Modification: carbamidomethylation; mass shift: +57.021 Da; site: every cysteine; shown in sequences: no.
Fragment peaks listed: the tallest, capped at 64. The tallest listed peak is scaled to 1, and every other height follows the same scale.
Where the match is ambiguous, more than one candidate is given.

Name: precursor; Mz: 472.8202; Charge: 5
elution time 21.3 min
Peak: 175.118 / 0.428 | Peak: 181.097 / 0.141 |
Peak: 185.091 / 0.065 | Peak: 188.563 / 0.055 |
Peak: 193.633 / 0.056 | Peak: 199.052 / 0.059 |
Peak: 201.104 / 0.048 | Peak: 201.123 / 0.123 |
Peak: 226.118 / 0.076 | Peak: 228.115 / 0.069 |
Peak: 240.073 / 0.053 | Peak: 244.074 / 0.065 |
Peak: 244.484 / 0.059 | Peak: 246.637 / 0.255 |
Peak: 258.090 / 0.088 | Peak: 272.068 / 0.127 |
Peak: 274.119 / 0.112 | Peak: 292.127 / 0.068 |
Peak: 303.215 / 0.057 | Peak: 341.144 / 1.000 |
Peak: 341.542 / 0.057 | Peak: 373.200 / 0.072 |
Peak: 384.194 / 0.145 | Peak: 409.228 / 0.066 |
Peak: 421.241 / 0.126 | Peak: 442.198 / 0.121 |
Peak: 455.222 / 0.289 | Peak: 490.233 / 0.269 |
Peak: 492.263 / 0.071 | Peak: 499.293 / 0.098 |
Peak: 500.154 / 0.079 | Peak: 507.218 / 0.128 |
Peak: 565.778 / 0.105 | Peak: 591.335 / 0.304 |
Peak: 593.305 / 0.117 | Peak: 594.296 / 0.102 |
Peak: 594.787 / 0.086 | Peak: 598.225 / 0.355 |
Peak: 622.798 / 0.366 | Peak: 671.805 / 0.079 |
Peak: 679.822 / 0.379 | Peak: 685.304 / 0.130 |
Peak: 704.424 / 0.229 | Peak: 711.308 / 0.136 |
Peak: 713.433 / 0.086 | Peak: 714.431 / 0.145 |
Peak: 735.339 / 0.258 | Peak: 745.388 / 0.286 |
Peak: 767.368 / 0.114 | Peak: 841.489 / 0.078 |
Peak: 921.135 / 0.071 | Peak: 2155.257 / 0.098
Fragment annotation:
b4+	341.144
y1+	175.118
y11++	679.822
y10++	622.798
b6+	598.225
y4+	591.335
y12-NH3++	735.339
y5+	704.424
b7+	711.308
y6++	421.241
int. CL	274.119
y8++	565.778
y9++	594.296
int. PC	258.090
y6+	841.489
b3+	226.118
int. YQ	292.127
y2+	303.215
First choice: PGADPCLYQNGGCEHICKKR
Certainty: 0.99
Alternatives: none found
Protein: Pro-epidermal growth factor (EGF, P01133)
Position in protein: 740-759
Species: Homo sapiens
Measured neutral mass: 2359.065 Da
Stretches of unproven order: P1-A3, P5-C6, Y8-Q9, C13-E14, C17-K18

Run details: The sample analysed here came from Homo sapiens. Sample conditions: material: urine; method: MStern blot, Q Exactive, 75 min gradient, DDA. Digest: trypsin. MS/MS fragmentation: HCD.